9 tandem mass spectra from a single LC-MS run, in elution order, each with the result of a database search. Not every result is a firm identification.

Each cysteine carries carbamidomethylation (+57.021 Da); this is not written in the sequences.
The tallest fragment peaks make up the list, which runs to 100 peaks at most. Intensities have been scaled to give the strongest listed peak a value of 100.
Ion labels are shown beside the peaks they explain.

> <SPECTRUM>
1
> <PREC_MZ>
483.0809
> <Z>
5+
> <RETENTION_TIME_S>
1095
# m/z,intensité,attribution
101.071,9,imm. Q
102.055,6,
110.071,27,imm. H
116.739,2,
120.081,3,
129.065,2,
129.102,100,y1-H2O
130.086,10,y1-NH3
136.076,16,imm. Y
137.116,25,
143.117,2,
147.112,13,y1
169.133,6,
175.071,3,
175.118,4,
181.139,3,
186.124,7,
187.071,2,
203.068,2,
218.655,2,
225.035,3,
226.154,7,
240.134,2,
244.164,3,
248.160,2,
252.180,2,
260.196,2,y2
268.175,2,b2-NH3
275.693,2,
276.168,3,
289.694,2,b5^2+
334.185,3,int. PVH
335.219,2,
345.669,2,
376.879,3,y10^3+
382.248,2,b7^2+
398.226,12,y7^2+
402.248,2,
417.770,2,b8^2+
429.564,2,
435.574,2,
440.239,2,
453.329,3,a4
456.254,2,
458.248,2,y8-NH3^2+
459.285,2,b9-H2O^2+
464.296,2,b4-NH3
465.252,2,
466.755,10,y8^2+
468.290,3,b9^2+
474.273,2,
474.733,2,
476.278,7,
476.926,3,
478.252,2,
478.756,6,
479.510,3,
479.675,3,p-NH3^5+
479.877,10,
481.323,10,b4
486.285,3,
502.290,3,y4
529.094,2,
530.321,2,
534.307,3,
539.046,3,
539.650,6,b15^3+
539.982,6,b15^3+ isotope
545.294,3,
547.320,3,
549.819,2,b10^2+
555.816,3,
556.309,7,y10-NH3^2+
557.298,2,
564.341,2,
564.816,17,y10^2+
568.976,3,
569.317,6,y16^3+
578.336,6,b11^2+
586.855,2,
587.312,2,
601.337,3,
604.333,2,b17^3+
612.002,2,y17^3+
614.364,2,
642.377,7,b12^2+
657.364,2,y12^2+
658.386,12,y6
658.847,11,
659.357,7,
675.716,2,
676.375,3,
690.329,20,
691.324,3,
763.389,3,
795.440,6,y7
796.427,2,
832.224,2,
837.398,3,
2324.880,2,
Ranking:
1. KRPVPKGATYGKPVHHGVNQLK - confident
Cleavages seen: 16 of 21
Precursor neutral mass: 2410.368 Da

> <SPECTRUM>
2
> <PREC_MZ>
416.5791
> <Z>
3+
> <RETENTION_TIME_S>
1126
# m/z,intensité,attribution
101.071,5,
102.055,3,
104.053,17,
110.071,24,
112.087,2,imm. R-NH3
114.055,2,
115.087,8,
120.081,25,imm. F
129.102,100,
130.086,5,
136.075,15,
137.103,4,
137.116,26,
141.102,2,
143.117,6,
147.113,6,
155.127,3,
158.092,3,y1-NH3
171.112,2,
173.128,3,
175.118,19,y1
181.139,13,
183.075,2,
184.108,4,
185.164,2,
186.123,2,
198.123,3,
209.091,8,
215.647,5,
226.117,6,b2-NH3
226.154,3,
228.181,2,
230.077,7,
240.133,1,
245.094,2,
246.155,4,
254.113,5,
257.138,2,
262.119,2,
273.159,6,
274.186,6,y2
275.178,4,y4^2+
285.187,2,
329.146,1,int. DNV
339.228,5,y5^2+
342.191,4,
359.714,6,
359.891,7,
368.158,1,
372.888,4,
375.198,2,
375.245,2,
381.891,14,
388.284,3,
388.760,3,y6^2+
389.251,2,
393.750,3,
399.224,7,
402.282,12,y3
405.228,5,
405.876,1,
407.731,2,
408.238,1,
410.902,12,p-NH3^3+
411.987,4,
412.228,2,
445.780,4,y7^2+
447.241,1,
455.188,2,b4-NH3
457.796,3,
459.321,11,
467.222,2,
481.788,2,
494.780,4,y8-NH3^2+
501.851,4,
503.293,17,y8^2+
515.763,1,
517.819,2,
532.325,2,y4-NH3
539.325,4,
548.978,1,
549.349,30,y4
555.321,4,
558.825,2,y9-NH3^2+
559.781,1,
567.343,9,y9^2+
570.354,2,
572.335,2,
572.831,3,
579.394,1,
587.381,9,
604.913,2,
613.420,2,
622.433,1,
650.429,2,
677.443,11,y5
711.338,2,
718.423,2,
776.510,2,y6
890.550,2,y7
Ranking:
1. NKDNVKFKVR - confident
Cleavages seen: 9 of 9
Precursor neutral mass: 1246.715 Da

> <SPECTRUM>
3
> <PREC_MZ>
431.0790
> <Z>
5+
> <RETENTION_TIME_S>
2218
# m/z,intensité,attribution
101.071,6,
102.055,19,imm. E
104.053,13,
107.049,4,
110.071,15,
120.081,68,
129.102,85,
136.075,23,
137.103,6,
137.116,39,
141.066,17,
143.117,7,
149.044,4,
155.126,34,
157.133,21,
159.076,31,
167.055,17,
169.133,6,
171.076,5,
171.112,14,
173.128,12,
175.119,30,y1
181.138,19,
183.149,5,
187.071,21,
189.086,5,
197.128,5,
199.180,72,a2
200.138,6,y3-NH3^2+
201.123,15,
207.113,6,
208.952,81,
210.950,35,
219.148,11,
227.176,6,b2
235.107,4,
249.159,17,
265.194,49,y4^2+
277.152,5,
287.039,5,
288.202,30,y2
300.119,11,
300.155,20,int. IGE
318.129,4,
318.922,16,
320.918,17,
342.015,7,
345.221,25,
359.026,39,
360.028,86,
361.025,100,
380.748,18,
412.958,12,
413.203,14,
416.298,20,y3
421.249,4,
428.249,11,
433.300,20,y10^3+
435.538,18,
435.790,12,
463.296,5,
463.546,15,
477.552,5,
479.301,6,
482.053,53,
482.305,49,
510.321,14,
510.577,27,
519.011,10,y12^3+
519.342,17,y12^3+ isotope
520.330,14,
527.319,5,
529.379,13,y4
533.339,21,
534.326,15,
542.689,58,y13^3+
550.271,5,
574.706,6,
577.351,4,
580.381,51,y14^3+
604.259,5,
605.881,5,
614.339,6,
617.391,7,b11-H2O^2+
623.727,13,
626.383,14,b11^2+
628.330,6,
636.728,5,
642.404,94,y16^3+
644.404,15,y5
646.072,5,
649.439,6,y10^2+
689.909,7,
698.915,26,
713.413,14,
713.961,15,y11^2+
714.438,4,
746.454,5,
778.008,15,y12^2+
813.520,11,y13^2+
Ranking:
1. LIGELAKEIRKKKDLKIR - confident
Cleavages seen: 12 of 17
Precursor neutral mass: 2150.359 Da

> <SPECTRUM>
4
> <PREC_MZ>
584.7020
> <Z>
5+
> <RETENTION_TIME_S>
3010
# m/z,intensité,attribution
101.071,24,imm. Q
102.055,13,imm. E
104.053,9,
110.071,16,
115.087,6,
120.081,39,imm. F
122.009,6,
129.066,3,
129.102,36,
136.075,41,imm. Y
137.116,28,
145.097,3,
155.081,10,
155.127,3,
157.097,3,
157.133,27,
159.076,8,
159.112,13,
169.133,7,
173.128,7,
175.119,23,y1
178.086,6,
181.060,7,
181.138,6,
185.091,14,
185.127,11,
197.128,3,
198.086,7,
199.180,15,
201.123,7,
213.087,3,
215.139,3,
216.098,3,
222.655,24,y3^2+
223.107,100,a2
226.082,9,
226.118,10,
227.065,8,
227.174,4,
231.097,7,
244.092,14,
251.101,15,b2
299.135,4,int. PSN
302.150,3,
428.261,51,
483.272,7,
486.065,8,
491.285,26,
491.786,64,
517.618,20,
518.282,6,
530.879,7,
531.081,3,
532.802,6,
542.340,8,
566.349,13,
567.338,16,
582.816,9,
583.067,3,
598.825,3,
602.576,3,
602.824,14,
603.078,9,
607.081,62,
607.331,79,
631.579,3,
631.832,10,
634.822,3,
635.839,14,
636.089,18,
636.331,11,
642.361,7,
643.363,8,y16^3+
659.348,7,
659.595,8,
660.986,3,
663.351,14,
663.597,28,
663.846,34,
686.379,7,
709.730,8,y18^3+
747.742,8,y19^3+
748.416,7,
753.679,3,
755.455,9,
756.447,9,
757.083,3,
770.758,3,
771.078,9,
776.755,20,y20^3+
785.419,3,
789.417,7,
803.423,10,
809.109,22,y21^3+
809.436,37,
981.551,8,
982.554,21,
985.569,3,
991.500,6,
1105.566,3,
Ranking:
1. SYQDPSNAQFLESIRRGEVPAELRR via the M+1 peak - likely
Precursor neutral mass: 2918.474 Da (M+1 peak)

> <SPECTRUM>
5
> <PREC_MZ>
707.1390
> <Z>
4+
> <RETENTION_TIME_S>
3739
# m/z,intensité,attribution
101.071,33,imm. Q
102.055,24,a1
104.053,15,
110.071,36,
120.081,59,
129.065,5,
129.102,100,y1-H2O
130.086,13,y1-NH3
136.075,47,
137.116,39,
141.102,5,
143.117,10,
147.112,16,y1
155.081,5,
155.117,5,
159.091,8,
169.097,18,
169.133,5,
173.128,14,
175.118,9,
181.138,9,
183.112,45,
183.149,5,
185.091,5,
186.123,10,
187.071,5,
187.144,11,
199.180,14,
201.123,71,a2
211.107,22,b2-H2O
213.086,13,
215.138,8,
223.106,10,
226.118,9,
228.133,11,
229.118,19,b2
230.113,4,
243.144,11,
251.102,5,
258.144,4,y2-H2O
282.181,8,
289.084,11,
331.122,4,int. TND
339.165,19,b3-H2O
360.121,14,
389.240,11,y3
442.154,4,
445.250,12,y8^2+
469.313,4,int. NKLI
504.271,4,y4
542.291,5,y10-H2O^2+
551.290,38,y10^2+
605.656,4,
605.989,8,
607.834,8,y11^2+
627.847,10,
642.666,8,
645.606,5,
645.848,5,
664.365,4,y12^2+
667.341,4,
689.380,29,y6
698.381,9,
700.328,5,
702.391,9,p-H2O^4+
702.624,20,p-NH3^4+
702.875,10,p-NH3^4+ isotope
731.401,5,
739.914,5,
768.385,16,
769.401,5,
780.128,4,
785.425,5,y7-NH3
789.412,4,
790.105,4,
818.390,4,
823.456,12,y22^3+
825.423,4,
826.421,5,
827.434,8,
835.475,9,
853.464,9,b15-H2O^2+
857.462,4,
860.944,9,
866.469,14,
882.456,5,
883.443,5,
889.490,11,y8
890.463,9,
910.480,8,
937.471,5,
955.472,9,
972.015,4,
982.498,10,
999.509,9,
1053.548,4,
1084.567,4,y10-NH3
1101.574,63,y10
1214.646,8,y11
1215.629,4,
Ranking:
1. EVQTNDLKEVVNKLIPDSIGKDIEK via the M+1 peak - probable
Cleavages seen: 10 of 24
Precursor neutral mass: 2824.527 Da (M+1 peak)

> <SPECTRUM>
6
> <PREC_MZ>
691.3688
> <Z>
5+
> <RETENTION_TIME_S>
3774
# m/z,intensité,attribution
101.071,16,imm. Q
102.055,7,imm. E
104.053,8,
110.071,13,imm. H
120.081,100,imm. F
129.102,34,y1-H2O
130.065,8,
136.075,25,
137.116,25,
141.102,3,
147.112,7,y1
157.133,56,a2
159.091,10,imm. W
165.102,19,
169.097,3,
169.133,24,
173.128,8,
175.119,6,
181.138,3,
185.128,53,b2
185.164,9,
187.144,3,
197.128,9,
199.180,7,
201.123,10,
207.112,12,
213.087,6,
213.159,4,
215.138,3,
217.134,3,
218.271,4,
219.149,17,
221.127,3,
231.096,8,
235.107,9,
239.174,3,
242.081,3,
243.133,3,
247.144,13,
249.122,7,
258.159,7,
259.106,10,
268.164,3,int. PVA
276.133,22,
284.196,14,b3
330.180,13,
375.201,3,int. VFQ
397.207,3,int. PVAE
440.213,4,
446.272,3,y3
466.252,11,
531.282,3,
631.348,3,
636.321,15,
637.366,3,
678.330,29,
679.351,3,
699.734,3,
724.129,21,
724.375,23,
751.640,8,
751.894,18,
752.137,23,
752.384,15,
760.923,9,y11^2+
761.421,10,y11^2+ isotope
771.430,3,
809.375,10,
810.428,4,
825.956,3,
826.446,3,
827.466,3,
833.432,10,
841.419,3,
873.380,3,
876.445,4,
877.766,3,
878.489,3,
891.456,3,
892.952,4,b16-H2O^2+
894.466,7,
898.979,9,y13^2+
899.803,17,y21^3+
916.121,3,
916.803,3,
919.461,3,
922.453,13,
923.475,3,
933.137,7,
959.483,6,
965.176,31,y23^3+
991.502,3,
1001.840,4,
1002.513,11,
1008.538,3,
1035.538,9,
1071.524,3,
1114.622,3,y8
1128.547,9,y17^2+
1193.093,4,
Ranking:
1. ALVFQPVAELKDQTDFEHRIPKEQWWLK via the M+1 peak - probable
Cleavages seen: 10 of 27
Precursor neutral mass: 3451.808 Da (M+1 peak)

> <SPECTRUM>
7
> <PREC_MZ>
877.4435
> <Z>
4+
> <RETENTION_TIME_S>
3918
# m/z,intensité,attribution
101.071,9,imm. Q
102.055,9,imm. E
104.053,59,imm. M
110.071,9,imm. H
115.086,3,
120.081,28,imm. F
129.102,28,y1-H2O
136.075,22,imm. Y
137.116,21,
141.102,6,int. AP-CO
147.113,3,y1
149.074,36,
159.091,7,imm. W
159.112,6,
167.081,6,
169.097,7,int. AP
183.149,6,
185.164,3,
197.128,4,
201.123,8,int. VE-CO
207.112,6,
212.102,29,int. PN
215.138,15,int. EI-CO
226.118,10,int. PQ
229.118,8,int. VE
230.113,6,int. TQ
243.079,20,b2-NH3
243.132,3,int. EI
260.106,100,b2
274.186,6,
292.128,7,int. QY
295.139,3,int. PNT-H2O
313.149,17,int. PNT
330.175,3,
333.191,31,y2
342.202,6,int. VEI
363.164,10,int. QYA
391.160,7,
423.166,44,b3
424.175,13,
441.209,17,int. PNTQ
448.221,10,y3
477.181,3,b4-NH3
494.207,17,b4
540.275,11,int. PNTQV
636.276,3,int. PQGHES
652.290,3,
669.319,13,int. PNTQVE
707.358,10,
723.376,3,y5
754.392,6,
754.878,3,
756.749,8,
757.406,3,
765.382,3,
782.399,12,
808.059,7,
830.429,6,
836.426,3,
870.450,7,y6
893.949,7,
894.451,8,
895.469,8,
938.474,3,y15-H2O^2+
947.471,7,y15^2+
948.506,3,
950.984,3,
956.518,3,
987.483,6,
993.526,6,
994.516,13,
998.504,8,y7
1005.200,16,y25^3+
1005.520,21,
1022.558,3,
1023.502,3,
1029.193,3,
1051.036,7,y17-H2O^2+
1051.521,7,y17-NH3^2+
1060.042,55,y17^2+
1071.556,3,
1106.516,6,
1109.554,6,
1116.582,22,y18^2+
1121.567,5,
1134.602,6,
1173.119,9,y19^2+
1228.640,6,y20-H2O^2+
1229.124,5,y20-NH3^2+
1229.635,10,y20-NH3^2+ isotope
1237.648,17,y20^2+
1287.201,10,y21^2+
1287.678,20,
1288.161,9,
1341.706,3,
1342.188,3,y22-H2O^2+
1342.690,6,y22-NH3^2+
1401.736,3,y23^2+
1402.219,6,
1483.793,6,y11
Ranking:
1. MQYAPNTQVEILPQGHESPIFKQFFKDWK - confident
Cleavages seen: 17 of 28
Precursor neutral mass: 3505.745 Da

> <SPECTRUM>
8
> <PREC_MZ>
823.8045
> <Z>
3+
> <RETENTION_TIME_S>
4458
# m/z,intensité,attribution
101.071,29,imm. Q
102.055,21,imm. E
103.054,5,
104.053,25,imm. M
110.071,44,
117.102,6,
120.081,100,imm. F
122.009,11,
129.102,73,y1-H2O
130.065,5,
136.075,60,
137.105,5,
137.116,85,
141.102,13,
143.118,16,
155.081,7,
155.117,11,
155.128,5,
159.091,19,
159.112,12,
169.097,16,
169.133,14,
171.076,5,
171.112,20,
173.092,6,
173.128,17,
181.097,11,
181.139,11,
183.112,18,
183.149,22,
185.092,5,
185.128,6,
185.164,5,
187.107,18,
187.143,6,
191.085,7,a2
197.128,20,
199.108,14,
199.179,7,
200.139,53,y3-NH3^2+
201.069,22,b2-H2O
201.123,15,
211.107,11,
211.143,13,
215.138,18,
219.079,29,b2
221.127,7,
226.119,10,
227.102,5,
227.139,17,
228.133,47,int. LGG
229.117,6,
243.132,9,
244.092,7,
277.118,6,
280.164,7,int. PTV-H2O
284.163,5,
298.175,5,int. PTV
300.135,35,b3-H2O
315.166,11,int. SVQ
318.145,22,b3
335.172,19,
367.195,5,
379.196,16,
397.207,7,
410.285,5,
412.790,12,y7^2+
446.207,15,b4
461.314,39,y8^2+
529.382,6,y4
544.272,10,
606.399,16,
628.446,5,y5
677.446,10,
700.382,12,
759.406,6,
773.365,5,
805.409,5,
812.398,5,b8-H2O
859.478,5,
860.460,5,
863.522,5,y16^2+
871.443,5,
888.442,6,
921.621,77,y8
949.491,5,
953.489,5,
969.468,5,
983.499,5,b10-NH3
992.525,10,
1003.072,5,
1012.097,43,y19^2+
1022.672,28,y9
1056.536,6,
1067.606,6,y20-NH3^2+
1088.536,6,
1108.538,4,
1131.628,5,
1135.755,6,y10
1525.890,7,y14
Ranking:
1. MSVQPTVSLGGFEITPPVVLRLK via the M+1 peak - probable
Cleavages seen: 11 of 22
Precursor neutral mass: 2468.392 Da (M+1 peak)

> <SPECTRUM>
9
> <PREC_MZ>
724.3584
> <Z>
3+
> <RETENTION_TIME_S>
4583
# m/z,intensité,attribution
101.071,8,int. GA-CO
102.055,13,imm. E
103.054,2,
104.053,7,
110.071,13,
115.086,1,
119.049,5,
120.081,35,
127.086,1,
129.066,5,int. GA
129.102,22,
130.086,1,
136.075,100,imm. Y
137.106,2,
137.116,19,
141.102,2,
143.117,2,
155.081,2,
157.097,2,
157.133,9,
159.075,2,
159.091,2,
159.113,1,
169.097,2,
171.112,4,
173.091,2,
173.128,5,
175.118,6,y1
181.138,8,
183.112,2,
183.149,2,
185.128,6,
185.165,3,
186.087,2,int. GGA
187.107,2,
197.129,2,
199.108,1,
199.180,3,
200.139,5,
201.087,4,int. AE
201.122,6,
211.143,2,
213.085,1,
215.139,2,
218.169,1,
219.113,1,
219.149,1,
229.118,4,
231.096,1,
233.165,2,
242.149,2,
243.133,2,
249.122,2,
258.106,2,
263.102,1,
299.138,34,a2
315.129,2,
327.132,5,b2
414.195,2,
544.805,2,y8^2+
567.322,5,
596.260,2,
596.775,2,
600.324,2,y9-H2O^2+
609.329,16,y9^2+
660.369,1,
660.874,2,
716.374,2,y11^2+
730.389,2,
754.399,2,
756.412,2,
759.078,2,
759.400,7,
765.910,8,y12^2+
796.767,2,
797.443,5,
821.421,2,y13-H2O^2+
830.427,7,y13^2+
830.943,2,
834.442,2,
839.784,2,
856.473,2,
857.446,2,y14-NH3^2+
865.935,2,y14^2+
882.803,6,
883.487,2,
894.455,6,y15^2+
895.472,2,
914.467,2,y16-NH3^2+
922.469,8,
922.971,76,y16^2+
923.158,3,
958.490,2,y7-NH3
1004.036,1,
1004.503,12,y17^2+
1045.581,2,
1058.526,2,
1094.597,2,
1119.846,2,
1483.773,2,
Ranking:
1. YYGGAEVVDEIELLCQ[Deamidated]RR - probable
Cleavages seen: 10 of 17
Precursor neutral mass: 2170.053 Da

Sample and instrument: Species: Homo sapiens. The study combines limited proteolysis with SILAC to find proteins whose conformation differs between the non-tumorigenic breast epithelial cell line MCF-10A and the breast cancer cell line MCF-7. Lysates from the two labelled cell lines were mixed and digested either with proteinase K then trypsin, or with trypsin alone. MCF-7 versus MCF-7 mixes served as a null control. Recorded for this sample: material: cell lysate; method: SILAC, Q Exactive; silac pair: MCF-10A vs MCF-7. Proteolysis: trypsin. Fragmentation was done with HCD.